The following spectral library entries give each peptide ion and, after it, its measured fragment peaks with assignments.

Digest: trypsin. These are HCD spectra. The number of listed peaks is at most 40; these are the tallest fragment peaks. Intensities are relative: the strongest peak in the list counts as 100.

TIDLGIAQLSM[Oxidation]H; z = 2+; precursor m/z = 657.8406
136.0746, 9.1%;
169.1335, 10.4%;
178.2529, 8.8%;
187.1430, 94.2% [a2];
197.1274, 14.1% [b2-H2O];
199.1059, 8.9%;
201.1235, 7.8% [internal LS];
215.1379, 30.0% [b2];
227.1013, 30.2%;
262.1503, 8.3%;
286.1418, 9.2% [internal DLG];
326.1674, 19.4%;
330.1658, 58.0% [b3];
340.1865, 11.3%;
361.2164, 9.2%;
390.1442, 20.9% [y3];
460.2894, 7.5%;
469.2342, 12.0%;
482.2578, 12.7% [b5-H2O];
500.2875, 8.1%;
503.2321, 10.3% [y4];
608.3255, 100.0%;
614.2564, 8.3% [y5-NH3];
631.2953, 10.2% [y5];
638.3243, 14.5% [y6-CH4SO];
702.3233, 39.4% [y6];
747.4160, 22.9%;
748.4349, 10.5%;
808.4178, 16.2%;
815.4124, 11.9% [y7];
855.4043, 10.6% [y8-NH3];
872.4224, 40.6% [y8];
876.4607, 46.7%;
985.5079, 10.8% [y9];
989.5403, 39.5%;
1036.5364, 19.2% [y10-CH4SO];
1100.5409, 35.2% [y10];
1118.5881, 33.6%;
1119.5773, 20.8%;
1215.6188, 11.7%
Posterior probability: 0.99

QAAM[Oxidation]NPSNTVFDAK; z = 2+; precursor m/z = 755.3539
129.1015, 14.2% [y1-H2O];
147.1122, 16.6% [y1];
172.1074, 9.4% [a2];
175.1190, 7.0%;
178.2588, 13.9%;
200.1023, 15.4% [b2];
211.1445, 6.6%;
218.1492, 27.5% [y2];
219.0793, 7.6% [internal AM[Oxidation]];
254.1137, 7.0% [b3-NH3];
262.0849, 10.9% [internal M[Oxidation]N];
271.1403, 14.4% [b3];
309.1548, 10.6%;
333.1273, 7.1%;
333.1769, 16.4% [y3];
401.1494, 23.6% [b4-NH3];
451.1957, 9.8%;
470.1698, 11.3%;
480.2458, 37.6% [y4];
515.1930, 13.2% [b5-NH3];
579.3170, 8.4% [y5];
661.8779, 13.9%;
675.3391, 9.2%;
680.3587, 6.6% [y6];
701.9169, 17.7%;
714.3525, 23.3%;
714.8472, 26.7%;
746.3491, 49.3% [parent-H2O++];
761.3505, 6.7%;
881.4345, 11.0% [y8];
961.4742, 7.6% [y9-NH3];
978.4876, 100.0% [y9];
1013.5303, 14.2%;
1075.5072, 6.4% [y10-NH3];
1092.5343, 29.1% [y10];
1112.5969, 8.1%;
1239.5535, 9.4% [y11];
1246.5916, 8.2%;
1274.5496, 8.2% [b12-H2O];
1310.6049, 14.4% [y12]
Posterior probability: 0.99

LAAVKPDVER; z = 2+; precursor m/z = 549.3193
84.0807, 8.3% [imm. K-NH3];
86.0960, 24.7% [imm. L/I];
110.0710, 9.3%;
120.0805, 8.4%;
129.1018, 21.4%;
136.0751, 36.5%;
147.1122, 13.0%;
173.0913, 8.9%;
175.1183, 27.5% [y1];
178.2441, 8.7%;
178.2630, 13.2%;
185.1285, 10.3% [b2];
193.0966, 96.9%;
201.0863, 18.0%;
218.1493, 17.2%;
221.0916, 58.6%;
226.0816, 8.2%;
243.1082, 10.6%;
249.1597, 9.0%;
256.1649, 23.1% [b3];
292.1285, 24.6%;
322.1875, 13.8%;
327.2404, 10.1%;
435.2728, 9.9%;
457.2570, 14.7% [y8++];
492.7759, 13.4% [y9++];
505.7283, 11.7%;
506.3081, 24.7%;
527.7458, 25.9%;
540.7626, 11.4%;
541.2576, 7.0%;
615.3080, 33.7% [y5];
621.3353, 10.1%;
633.3077, 8.4%;
678.3572, 83.1%;
743.4058, 18.4% [y6];
807.3989, 64.0%;
878.4360, 100.0%;
913.4987, 10.2%;
1060.5581, 13.6%
Posterior probability: 0.99